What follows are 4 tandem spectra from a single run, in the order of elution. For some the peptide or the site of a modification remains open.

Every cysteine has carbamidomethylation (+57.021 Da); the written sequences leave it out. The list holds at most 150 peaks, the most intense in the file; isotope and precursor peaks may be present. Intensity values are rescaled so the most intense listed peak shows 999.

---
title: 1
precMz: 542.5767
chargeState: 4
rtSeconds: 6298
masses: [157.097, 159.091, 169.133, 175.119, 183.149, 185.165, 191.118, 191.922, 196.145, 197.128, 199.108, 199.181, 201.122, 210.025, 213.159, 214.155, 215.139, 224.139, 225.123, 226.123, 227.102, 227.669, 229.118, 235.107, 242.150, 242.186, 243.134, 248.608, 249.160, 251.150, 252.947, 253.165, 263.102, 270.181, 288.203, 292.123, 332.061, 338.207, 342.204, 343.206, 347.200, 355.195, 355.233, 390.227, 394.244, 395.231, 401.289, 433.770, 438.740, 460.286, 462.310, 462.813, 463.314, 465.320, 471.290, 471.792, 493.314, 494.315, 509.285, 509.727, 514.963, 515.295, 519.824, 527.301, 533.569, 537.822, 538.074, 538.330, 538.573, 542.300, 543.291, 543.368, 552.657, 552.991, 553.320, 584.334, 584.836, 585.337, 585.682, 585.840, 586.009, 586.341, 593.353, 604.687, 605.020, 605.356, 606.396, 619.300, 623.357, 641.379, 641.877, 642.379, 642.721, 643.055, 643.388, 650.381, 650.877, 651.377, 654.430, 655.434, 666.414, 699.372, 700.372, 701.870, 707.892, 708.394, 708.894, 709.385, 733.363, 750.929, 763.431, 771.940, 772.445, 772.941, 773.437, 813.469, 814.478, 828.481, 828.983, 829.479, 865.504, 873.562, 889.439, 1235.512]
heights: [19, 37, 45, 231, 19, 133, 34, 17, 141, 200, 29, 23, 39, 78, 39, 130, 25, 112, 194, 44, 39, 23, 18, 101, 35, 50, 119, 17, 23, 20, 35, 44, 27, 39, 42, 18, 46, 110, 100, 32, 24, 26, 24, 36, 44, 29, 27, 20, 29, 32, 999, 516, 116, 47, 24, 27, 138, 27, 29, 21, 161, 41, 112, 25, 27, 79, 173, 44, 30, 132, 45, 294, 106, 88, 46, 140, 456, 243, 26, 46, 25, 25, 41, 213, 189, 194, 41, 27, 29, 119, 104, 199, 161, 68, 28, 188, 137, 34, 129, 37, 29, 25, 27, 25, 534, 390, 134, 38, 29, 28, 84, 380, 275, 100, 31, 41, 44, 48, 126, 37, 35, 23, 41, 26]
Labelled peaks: [(175.12, "y1+ +R"), (288.20, "y2+ +I"), (401.29, "y3+ +I"), (654.43, "y6+ +PGV"), (462.31, "y8++ +LR"), (519.82, "y9++ +D"), (593.35, "y10++ +F"), (650.38, "y11++ +N"), (707.89, "y12++ +D"), (771.94, "y13++ +K"), (514.96, "y13+++"), (828.48, "y14++ +I"), (552.66, "y14+++"), (585.68, "y15+++ +V"), (604.69, "y16+++ +G"), (642.38, "y17+++ +L"), (242.15, "b2+ +QL"), (355.23, "b3+ +L"), (641.38, "y11-H2O++"), (763.43, "y13-NH3++"), (224.14, "b2-H2O+"), (225.12, "b2-NH3+"), (338.21, "b3-NH3+"), (394.24, "b4-H2O+"), (395.23, "b4-NH3+"), (493.31, "b5-H2O+"), (606.40, "b6-H2O+"), (214.16, "a2+"), (537.82, "parent-H2O++++"), (157.10, "int(GV)"), (185.17, "int(VI-CO)"), (201.12, "int(DL-CO)"), (213.16, "int(VI)"), (229.12, "int(DL)"), (235.11, "int(FD-CO)"), (242.19, "int(IK)"), (263.10, "int(FD)"), (270.18, "int(LGV)"), (462.81, "y8++ M+1"), (463.31, "y8++ M+2"), (494.32, "b5-H2O+ M+1"), (515.30, "y13+++ M+1"), (538.07, "parent-H2O++++ M+1"), (538.33, "parent-H2O++++ M+2"), (552.99, "y14+++ M+1"), (553.32, "y14+++ M+2"), (605.02, "y16+++ M+1"), (605.36, "y16+++ M+2"), (641.88, "y11-H2O++ M+1"), (650.88, "y11++ M+1"), (651.38, "y11++ M+2"), (655.43, "y6+ M+1"), (708.39, "y12++ M+1"), (708.89, "y12++ M+2"), (772.45, "y13++ M+1"), (772.94, "y13++ M+2"), (773.44, "y13++ M+3"), (828.98, "y14++ M+1"), (829.48, "y14++ M+2")]
Proposed peptide: QLLGVIKDNFDLRPGVIIR with an M+1 precursor (0.99)

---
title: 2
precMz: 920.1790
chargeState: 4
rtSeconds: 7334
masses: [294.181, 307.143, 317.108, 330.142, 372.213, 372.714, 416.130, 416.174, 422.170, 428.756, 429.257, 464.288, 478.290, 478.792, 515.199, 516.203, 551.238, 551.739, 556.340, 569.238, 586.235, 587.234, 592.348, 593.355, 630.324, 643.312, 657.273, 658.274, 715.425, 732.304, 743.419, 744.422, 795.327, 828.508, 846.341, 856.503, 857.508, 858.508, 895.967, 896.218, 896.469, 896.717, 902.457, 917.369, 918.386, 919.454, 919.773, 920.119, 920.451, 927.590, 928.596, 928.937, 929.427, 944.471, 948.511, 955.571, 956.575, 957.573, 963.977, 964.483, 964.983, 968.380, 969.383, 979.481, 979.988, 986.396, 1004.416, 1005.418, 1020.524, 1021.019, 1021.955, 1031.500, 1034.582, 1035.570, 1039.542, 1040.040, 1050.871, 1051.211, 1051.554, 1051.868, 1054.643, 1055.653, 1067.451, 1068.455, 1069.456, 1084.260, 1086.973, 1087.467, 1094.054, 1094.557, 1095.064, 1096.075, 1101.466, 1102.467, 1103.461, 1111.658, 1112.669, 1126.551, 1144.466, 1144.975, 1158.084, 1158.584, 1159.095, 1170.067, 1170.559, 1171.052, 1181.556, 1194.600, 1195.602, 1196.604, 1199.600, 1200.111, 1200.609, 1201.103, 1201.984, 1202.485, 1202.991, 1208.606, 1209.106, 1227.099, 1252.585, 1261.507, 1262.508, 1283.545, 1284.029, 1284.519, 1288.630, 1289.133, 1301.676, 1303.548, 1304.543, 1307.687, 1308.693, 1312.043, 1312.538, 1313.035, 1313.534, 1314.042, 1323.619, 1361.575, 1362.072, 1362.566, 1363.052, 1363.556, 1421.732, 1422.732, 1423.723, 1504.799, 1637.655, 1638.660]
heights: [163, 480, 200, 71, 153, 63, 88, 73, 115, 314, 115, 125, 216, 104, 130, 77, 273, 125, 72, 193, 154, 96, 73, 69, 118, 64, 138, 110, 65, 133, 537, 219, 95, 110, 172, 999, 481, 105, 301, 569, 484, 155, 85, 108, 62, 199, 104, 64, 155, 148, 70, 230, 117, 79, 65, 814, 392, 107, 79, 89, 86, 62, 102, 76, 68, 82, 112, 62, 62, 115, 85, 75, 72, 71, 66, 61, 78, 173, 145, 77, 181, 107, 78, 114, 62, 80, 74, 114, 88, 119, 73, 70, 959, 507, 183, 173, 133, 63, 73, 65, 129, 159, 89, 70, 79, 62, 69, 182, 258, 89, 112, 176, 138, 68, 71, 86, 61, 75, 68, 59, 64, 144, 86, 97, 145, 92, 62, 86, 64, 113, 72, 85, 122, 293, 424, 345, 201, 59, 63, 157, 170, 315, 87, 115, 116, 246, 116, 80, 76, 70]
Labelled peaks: [(307.14, "y2+ +CK"), (422.17, "y3+ +D"), (569.24, "y4+ +F"), (732.30, "y5+ +Y"), (846.34, "y6+ +N"), (917.37, "y7+ +A"), (1004.42, "y8+ +S"), (1101.47, "y9+ +P"), (551.24, "y9++"), (1261.51, "y10+ +C"), (1362.57, "y11+ +T"), (1637.66, "y13+ +FQ"), (1086.97, "y18++"), (1144.47, "y19++ +D"), (1201.98, "y20++ +D"), (1283.55, "y21++ +Y"), (1312.04, "y22++ +G"), (1361.58, "y23++ +V"), (630.32, "b6+"), (743.42, "b7+ +L"), (372.21, "b7++"), (856.50, "b8+ +L"), (428.76, "b8++"), (955.57, "b9+ +V"), (478.29, "b9++"), (1054.64, "b10+ +V"), (1111.66, "b11+ +G"), (556.34, "b11++"), (1504.80, "b14+ +YDD"), (963.98, "b18++"), (1020.52, "b19++ +I"), (1094.05, "b20++ +F"), (1158.08, "b21++ +Q"), (1208.61, "b22++ +T"), (1288.63, "b23++ +C"), (944.47, "b26+++ +PSA"), (986.40, "y8-H2O+"), (1303.55, "y22-NH3++"), (1199.60, "b22-H2O++"), (715.43, "a7+"), (828.51, "a8+"), (372.71, "b7++ M+1"), (429.26, "b8++ M+1"), (478.79, "b9++ M+1"), (551.74, "y9++ M+1"), (744.42, "b7+ M+1"), (857.51, "b8+ M+1"), (858.51, "b8+ M+2"), (956.58, "b9+ M+1"), (957.57, "b9+ M+2"), (964.48, "b18++ M+1"), (964.98, "b18++ M+2"), (1005.42, "y8+ M+1"), (1021.02, "b19++ M+1"), (1055.65, "b10+ M+1"), (1087.47, "y18++ M+1"), (1094.56, "b20++ M+1"), (1095.06, "b20++ M+2"), (1102.47, "y9+ M+1"), (1103.46, "y9+ M+2"), (1112.67, "b11+ M+1"), (1144.98, "y19++ M+1"), (1158.58, "b21++ M+1"), (1159.10, "b21++ M+2"), (1200.11, "b22-H2O++ M+1"), (1200.61, "b22-H2O++ M+2"), (1201.10, "b22-H2O++ M+3"), (1202.49, "y20++ M+1"), (1202.99, "y20++ M+2"), (1209.11, "b22++ M+1"), (1262.51, "y10+ M+1"), (1289.13, "b23++ M+1"), (1312.54, "y22++ M+1"), (1313.04, "y22++ M+2"), (1313.53, "y22++ M+3"), (1362.07, "y23++ M+1"), (1638.66, "y13+ M+1")]
Proposed peptide: RPYGVGLLVVGYDDMGPHIFQTCPSANYFDCK with an M+1 precursor (0.99)

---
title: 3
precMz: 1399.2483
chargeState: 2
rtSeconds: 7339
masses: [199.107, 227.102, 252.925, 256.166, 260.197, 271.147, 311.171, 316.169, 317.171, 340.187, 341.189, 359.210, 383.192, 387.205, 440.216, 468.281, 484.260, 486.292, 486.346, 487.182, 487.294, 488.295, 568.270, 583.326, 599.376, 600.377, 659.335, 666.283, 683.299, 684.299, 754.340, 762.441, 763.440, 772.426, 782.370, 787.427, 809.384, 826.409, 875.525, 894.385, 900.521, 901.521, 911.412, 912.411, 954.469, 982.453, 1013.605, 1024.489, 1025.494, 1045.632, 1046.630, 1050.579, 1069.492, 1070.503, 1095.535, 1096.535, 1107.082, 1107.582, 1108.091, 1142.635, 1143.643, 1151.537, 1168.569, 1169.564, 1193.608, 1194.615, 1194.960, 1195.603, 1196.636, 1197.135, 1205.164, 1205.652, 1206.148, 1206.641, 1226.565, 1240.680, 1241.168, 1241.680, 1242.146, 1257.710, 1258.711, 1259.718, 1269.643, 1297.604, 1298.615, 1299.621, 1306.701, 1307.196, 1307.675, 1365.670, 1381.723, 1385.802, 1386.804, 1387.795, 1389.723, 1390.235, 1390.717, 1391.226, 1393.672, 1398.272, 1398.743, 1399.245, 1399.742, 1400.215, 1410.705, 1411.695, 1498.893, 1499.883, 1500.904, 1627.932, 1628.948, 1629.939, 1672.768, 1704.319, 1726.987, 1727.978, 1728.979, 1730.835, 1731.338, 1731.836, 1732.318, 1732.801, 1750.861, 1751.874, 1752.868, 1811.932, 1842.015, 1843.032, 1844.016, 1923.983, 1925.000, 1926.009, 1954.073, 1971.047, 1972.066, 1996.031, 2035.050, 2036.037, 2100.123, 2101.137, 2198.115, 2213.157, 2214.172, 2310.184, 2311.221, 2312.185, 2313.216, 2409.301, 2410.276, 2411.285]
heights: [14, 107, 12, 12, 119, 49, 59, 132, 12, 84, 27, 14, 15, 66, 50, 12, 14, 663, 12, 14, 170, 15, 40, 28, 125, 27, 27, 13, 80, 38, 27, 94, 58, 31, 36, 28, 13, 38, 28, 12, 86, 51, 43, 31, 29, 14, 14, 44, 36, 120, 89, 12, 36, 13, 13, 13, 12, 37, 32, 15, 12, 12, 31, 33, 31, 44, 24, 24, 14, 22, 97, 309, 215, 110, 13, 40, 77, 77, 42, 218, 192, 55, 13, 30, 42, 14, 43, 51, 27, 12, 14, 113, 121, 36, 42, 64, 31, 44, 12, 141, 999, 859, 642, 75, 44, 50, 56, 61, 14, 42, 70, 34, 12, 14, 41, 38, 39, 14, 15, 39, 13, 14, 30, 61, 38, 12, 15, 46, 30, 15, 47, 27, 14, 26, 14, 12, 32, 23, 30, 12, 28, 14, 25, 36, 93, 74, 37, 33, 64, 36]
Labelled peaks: [(260.20, "y2+ +IK"), (486.29, "y4+ +PE"), (599.38, "y5+ +L"), (762.44, "y6+ +Y"), (875.53, "y7+ +I"), (1045.63, "y9+ +GL"), (1257.71, "y11+ +PD"), (1385.80, "y12+ +K"), (1498.89, "y13+ +I"), (1627.93, "y14+ +E"), (1726.99, "y15+ +V"), (1842.02, "y16+ +D"), (2213.16, "y19+ +NEQ"), (1107.08, "y19++"), (2409.30, "y21+ +PV"), (1205.16, "y21++"), (1240.68, "y22++ +A"), (316.17, "b3+ +ALM"), (387.21, "b4+ +A"), (484.26, "b5+ +P"), (583.33, "b6+ +V"), (826.41, "b8+ +NE"), (954.47, "b9+ +Q"), (1069.49, "b10+ +D"), (1168.57, "b11+ +V"), (1297.60, "b12+ +E"), (1410.71, "b13+ +I"), (1750.86, "b16+ +KPD"), (2310.18, "b21+"), (468.28, "y4-H2O+"), (1142.64, "y10-H2O+"), (1196.64, "y21-NH3++"), (809.38, "b8-NH3+"), (1151.54, "b11-NH3+"), (1393.67, "b13-NH3+"), (1195.60, "b22-NH3++"), (359.21, "a4+"), (1389.72, "parent-NH3++"), (199.11, "int(PE-CO)"), (227.10, "int(PE)"), (311.17, "int(PVN)"), (340.19, "int(LPE)"), (383.19, "int(PDGL)"), (440.22, "int(PVNE)"), (487.29, "int(IYLP)"), (568.27, "int(PVNEQ)"), (659.34, "int(PDGLIY)"), (683.30, "int(PVNEQD)"), (317.17, "b3+ M+1"), (341.19, "int(LPE) M+1"), (488.30, "int(IYLP) M+1"), (600.38, "y5+ M+1"), (684.30, "int(PVNEQD) M+1"), (763.44, "y6+ M+1"), (1046.63, "y9+ M+1"), (1070.50, "b10+ M+1"), (1107.58, "y19++ M+1"), (1108.09, "y19++ M+2"), (1143.64, "y10-H2O+ M+1"), (1169.56, "b11+ M+1"), (1197.14, "y21-NH3++ M+1"), (1258.71, "y11+ M+1"), (1259.72, "y11+ M+2"), (1298.62, "b12+ M+1"), (1299.62, "b12+ M+2"), (1386.80, "y12+ M+1"), (1390.24, "parent-NH3++ M+1"), (1628.95, "y14+ M+1"), (1629.94, "y14+ M+2"), (1727.98, "y15+ M+1"), (1728.98, "y15+ M+2"), (1751.87, "b16+ M+1"), (1752.87, "b16+ M+2"), (1843.03, "y16+ M+1"), (2214.17, "y19+ M+1")]
Proposed peptide: ALMAPVNEQDVEIKPDGLIYLPEIK with an M+2 precursor (0.95)

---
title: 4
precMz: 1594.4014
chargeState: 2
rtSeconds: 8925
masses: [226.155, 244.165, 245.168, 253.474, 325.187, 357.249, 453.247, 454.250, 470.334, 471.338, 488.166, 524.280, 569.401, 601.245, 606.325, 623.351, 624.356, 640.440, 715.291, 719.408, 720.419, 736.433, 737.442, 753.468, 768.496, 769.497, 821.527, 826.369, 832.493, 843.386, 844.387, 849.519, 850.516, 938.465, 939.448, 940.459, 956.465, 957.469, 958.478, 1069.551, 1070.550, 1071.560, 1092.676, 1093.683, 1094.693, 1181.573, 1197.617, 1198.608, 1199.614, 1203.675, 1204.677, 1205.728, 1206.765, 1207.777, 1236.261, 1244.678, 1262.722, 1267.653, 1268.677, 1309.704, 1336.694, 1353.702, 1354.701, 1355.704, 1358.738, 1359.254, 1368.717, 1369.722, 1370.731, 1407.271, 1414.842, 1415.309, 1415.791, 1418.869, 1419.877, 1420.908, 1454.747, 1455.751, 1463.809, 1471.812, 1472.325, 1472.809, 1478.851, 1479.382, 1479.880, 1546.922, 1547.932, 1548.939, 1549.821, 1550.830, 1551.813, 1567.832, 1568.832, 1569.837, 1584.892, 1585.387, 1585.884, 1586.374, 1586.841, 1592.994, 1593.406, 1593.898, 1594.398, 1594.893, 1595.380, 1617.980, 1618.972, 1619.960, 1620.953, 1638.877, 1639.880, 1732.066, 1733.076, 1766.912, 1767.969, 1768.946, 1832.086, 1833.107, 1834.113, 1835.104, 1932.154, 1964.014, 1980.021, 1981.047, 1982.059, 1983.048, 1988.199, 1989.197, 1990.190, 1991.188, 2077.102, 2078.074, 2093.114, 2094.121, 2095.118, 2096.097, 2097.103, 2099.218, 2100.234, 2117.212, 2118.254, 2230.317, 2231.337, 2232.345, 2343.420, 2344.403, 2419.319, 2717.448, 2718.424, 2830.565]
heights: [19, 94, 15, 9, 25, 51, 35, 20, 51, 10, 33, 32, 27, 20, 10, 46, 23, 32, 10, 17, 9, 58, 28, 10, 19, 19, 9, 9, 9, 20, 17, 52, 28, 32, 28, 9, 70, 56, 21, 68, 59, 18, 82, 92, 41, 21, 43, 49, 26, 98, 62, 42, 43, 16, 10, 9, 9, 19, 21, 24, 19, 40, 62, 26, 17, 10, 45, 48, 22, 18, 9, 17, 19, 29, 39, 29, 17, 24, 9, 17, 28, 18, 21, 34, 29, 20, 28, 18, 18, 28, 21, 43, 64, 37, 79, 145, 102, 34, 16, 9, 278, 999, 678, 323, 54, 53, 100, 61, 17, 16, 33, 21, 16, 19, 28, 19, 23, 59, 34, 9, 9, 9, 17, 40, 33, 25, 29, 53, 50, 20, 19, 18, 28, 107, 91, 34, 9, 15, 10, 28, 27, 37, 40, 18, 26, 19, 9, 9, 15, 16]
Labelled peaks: [(244.17, "y2+ +PK"), (357.25, "y3+ +L"), (470.33, "y4+ +L"), (569.40, "y5+ +V"), (640.44, "y6+ +A"), (768.50, "y7+ +Q"), (1092.68, "y10+ +PNI"), (1418.87, "y14+"), (1547.93, "y15+ +Q(+0.98)"), (1618.97, "y16+ +A"), (1732.07, "y17+ +I"), (1833.11, "y18+ +T"), (1932.15, "y19+ +V"), (1989.20, "y20+ +G"), (2117.21, "y21+ +Q"), (2230.32, "y22+ +L"), (2343.42, "y23+ +L"), (1236.26, "y24++ +K"), (1478.85, "y28++"), (488.17, "b4+"), (601.25, "b5+ +L"), (715.29, "b6+ +N"), (843.39, "b7+ +K"), (956.47, "b8+ +L"), (1069.55, "b9+ +L"), (1197.62, "b10+ +Q"), (1353.70, "b12+ +GV"), (1454.75, "b13+ +T"), (1567.83, "b14+ +I"), (1638.88, "b15+ +A"), (1981.05, "b19+"), (2094.12, "b20+ +L"), (1358.74, "b26++"), (1471.81, "b28++ +LL"), (226.16, "y2-H2O+"), (2099.22, "y21-H2O+"), (826.37, "b7-NH3+"), (938.47, "b8-H2O+"), (939.45, "b8-NH3+"), (1336.69, "b12-NH3+"), (1549.82, "b14-H2O+"), (1550.83, "b14-NH3+"), (1964.01, "b19-NH3+"), (2077.10, "b20-NH3+"), (1584.89, "parent-NH3++"), (325.19, "int(LPN)"), (453.25, "int(PNIQ)"), (524.28, "int(PNIQA)"), (623.35, "int(PNIQAV)"), (245.17, "y2+ M+1"), (454.25, "int(PNIQ) M+1"), (471.34, "y4+ M+1"), (624.36, "int(PNIQAV) M+1"), (769.50, "y7+ M+1"), (844.39, "b7+ M+1"), (940.46, "b8-NH3+ M+1"), (957.47, "b8+ M+1"), (958.48, "b8+ M+2"), (1070.55, "b9+ M+1"), (1071.56, "b9+ M+2"), (1093.68, "y10+ M+1"), (1094.69, "y10+ M+2"), (1354.70, "b12+ M+1"), (1355.70, "b12+ M+2"), (1419.88, "y14+ M+1"), (1455.75, "b13+ M+1"), (1472.33, "b28++ M+1"), (1548.94, "y15+ M+1"), (1568.83, "b14+ M+1"), (1569.84, "b14+ M+2"), (1585.39, "parent-NH3++ M+1"), (1585.88, "parent-NH3++ M+2"), (1586.37, "parent-NH3++ M+3"), (1639.88, "b15+ M+1"), (1733.08, "y17+ M+1"), (1834.11, "y18+ M+1"), (1835.10, "y18+ M+2"), (1982.06, "b19+ M+1"), (1983.05, "b19+ M+2"), (1990.19, "y20+ M+1"), (1991.19, "y20+ M+2"), (2095.12, "b20+ M+1"), (2100.23, "y21-H2O+ M+1"), (2231.34, "y22+ M+1"), (2232.35, "y22+ M+2")]
Proposed peptide: NDEELNKLLQGVTIAQ(+0.98)GGVLPNIQAVLLPK with an M+2 precursor (0.60); NDEELNKLLQGVTIAQGGVLPN(+0.98)IQAVLLPK with an M+2 precursor (0.25); anything else (0.15)

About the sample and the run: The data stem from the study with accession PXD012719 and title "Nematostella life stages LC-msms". The material is from Nematostella vectensis. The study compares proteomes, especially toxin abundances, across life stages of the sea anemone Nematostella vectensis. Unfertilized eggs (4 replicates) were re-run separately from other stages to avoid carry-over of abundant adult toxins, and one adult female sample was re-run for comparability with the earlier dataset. Peptides were generated by digestion with trypsin. Instrument = Q Exactive; fragmentation = HCD.